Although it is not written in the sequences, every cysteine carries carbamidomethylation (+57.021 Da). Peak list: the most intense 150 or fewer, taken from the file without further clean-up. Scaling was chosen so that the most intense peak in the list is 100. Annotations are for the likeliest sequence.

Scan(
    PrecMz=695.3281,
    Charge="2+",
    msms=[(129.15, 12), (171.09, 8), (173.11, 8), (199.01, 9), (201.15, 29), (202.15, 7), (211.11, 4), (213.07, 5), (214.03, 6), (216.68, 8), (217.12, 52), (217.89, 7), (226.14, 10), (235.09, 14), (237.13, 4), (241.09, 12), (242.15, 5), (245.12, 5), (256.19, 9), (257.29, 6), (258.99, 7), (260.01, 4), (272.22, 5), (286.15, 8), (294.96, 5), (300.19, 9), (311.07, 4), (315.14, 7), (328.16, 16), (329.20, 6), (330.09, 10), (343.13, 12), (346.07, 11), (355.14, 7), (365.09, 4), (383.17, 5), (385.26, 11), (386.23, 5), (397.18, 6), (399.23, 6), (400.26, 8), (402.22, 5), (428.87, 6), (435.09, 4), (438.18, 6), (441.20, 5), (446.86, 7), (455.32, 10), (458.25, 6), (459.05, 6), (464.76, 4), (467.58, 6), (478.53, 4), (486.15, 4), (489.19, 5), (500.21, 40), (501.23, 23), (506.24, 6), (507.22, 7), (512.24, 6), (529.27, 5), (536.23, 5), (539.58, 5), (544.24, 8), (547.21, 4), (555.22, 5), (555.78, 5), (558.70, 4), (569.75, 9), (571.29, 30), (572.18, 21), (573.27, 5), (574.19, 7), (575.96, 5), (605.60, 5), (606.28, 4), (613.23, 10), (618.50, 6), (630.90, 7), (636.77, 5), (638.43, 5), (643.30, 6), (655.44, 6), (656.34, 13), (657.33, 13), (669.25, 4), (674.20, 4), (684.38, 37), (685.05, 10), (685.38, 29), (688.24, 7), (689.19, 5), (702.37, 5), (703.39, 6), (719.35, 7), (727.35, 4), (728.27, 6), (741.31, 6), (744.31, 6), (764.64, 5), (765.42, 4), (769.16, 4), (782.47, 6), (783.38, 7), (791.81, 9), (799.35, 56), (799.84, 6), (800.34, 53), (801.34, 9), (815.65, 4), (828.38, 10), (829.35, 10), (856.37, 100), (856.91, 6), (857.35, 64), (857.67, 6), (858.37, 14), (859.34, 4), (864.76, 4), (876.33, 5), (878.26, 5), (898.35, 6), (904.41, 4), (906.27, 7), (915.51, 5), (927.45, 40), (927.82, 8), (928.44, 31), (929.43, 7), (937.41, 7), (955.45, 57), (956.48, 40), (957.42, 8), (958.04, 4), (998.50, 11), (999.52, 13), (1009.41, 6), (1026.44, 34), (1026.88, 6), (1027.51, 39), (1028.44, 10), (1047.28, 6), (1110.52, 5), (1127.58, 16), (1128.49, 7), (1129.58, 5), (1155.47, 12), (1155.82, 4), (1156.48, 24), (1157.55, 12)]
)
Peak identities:
856.37 → b8
955.45 → b9
799.35 → b7
956.48 → b9 M+1
500.21 → b4
684.38 → b6
1026.44 → b10
571.29 → b5
1127.58 → a11
235.09 → y2
656.34 → a6
129.15 → a1
1155.47 → b11
385.26 → b3
346.07 → y3-H2O
998.50 → a10
828.38 → a8
256.19 → b2
688.24 → y7-H2O
937.41 → b9-H2O
1009.41 → b10-NH3
435.09 → y4
Top candidate: RVEDALN(+0.98)GVAEES (prob. 0.95)
Chemical formula: C56H92N16O25 | Matched intensity: 32% | Bonds covered: 10 of 12 | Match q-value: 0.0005 | Taxon: Trichodesmium erythraeum | Residues whose order the peaks leave open: R1-V2, E12-S13

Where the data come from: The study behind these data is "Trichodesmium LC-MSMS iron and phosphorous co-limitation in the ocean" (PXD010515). Derived from Trichodesmium erythraeum IMS101. Conditions of this sample: strain: IMS101. Protein cleavage by trypsin. Spectrometer: Orbitrap Fusion. Fragment m/z values are accurate only to about 0.5.